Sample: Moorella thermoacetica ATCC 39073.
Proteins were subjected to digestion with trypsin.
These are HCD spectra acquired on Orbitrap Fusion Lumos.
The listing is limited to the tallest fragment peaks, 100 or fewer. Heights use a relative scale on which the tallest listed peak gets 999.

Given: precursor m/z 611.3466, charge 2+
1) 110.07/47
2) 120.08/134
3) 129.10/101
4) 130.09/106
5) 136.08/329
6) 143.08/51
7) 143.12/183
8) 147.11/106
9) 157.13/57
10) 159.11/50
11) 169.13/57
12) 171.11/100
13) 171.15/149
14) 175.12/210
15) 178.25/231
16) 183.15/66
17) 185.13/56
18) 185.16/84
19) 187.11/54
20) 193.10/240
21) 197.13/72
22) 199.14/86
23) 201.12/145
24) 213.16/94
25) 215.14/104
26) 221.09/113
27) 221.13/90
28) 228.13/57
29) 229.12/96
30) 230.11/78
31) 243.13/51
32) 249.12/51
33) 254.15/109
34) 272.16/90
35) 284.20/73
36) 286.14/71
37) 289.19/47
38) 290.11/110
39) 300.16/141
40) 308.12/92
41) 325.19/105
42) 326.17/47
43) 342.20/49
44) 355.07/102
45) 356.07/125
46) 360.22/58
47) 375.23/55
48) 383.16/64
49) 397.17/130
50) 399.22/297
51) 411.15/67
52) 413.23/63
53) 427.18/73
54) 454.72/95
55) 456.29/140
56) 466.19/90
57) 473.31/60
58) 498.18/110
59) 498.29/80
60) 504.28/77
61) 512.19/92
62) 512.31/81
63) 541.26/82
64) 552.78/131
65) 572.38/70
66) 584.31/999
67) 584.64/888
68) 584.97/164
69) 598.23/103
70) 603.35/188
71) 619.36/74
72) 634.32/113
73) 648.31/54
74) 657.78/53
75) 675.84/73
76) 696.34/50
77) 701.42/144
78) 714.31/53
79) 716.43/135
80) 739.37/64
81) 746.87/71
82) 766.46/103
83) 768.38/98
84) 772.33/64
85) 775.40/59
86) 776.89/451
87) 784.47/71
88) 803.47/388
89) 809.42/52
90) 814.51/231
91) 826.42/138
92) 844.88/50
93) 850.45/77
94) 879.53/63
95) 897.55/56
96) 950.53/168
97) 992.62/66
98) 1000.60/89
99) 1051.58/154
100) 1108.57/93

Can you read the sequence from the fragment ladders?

The precursor is at m/z 611.3466, its charge is 2+, and its neutral mass is 1220.679 Da.

Stepping through the y ions from the C-terminus, beginning from water plus a proton (19.018):
y1 175.12: +156.10 = R
y3 375.23: +200.11 = a mass that would fit L/I + S, or T + V
y4 504.28: +129.05 = E
y5 603.35: +99.07 = V
y6 716.43: +113.08 = L/I
y7 803.47: +87.04 = S
y8 950.53: +147.06 = F
y9 1051.58: +101.05 = T
Subtracting the last y ion from MH+: 170.11 = a mass that would fit A + V, or G + L/I

Beginning at a proton (1.007), read the b ions from the N-terminus:
b2 171.11: +170.10 = a mass that would fit A + V, or G + L/I
b3 272.16: +101.05 = T
b 619.36: +347.20 = an unresolved gap

Result: [gap 170.10]TFSLVE[gap 200.11]R, incomplete where a mass is shown. Each L may be isoleucine.

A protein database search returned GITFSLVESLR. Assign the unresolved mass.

GI accounts for the 170.10 gap (calc. 170.106).
SL accounts for the 200.11 gap (calc. 200.116).
Peptide mass: 1220.676 Da (calculated).

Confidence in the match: 99%
Labelled peaks:
803.47 y7
175.12 y1
603.35 y5
143.12 a2
950.53 y8
1051.58 y9
716.43 y6
120.08 imm(F)
254.15 b3-18
171.11 b2
272.16 b3
504.28 y4
619.36 b6
375.23 y3
Probably mixed in: GYSVLEVIAAAK/2 at m/z 610.85, with y1 147.11, b2 221.09, y3 289.19, b3 308.12, y4 360.22, y5 473.31, y6 572.38, y7 701.42, y8 814.51, y10 1000.60